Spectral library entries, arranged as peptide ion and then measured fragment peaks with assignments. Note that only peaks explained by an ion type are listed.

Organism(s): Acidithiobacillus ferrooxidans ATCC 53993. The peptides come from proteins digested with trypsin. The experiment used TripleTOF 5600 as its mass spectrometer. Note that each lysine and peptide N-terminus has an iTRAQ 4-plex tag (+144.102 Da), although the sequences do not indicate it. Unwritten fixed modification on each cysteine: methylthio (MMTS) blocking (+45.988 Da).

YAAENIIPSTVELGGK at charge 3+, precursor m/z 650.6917
145.111 8 intact tag
229.117 4 VE internal
280.178 5 a_1
291.217 17 y_1
308.173 15 b_1
348.235 14 y_2
379.211 11 b_2
405.259 34 y_3
422.253 4 a_3
450.243 21 b_3
518.338 22 y_4
551.295 5 a_4
579.286 39 b_4
629.375 11 y_11(2+)
647.384 21 y_5
665.333 10 a_5
676.300 4 b_5-NH3
693.328 100 b_5
746.454 14 y_6
806.415 34 b_6
847.510 9 y_7
919.505 10 b_7
1013.583 5 y_9-H2O
1031.591 32 y_9
ID confidence: 99%

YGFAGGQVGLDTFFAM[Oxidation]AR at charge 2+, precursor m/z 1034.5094
175.121 25 y_1
308.174 25 b_1
464.227 20 y_4
484.268 73 a_3
512.259 76 b_3
583.293 59 b_4
640.310 38 b_5
697.344 32 b_6
795.408 60 y_7-CH4SO
825.399 54 b_7
842.398 20 y_7-NH3
859.409 30 y_7
1002.511 47 prec-CH4SO(2+)
1080.549 68 y_10-CH4SO
1144.553 42 y_10
1179.606 48 y_11-CH4SO
1209.605 31 b_11
1243.616 34 y_11
1364.691 40 y_13-CH4SO
1421.706 100 y_14-CH4SO
1457.715 18 b_13
1485.707 31 y_14
1760.838 42 y_17
ID confidence: 99%

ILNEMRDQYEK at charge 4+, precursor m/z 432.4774
136.077 50 immonium Y
145.109 56 intact tag
230.197 24 a_1
274.183 7 y_1-NH3
291.213 100 y_1
402.245 89 y_2-H2O
420.254 63 y_2
457.317 9 a_3
485.316 18 b_3
532.215 7 EMRD internal
583.316 9 y_3
586.364 6 a_4
614.358 11 b_4
1016.519 24 b_7
ID confidence: 99%